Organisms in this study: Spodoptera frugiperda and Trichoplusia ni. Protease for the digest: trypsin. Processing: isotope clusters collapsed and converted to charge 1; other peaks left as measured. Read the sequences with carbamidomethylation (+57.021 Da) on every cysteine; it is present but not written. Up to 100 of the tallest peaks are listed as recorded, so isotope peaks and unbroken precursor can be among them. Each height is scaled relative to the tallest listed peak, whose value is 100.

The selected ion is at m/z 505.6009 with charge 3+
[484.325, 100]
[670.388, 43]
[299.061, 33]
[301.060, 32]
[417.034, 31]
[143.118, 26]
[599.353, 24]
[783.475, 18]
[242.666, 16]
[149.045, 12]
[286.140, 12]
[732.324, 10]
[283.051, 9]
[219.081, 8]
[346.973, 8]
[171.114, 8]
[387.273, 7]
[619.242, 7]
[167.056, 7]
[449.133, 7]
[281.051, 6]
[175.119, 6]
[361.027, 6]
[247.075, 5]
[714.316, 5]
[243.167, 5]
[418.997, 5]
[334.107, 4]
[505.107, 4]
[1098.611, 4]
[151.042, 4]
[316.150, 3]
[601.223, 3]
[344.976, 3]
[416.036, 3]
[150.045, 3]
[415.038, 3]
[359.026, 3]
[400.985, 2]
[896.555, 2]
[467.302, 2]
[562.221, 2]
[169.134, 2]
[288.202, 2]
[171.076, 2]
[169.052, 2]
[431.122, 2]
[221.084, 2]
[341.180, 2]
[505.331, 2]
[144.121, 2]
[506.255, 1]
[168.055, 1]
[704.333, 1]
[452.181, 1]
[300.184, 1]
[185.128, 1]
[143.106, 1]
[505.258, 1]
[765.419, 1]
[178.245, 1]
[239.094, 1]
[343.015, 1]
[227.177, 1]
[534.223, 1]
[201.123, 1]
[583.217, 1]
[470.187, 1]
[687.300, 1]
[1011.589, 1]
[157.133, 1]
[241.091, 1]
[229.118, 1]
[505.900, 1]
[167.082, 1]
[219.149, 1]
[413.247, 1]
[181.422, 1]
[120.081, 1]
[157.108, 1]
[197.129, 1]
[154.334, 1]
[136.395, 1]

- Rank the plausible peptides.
  GLDMSDLLADPVLR
Match confidence: 99%
Next best: none close

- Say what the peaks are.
  484.325: y4
670.388: y6
143.118: a2
599.353: y5
783.475: y7
242.666: y4(2+)
286.140: b3
732.324: b7
219.081: int(MS)
171.114: b2
387.273: y3
619.242: b6
449.133: int(DMSD)
175.119: y1
247.075: int(DM)
714.316: b7-18
243.167: y4(2+) 13C
334.107: int(DMS)
1098.611: y10
316.150: int(SDL)
601.223: b6-18
896.555: y8
467.302: y4-17
169.134: int(PV-28)
288.202: y2
144.121: a2 13C
704.333: a7
300.184: y5(2+)
185.128: int(LA)
227.177: int(LL)
201.123: int(LD-28)
1011.589: y9
157.133: int(LA-28)
229.118: int(LD)
157.108: y1-18
197.129: int(PV)

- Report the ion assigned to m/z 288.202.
  The ion observed at m/z 288.202 is y2. It represents the last 2 residues (LR), charge 1+.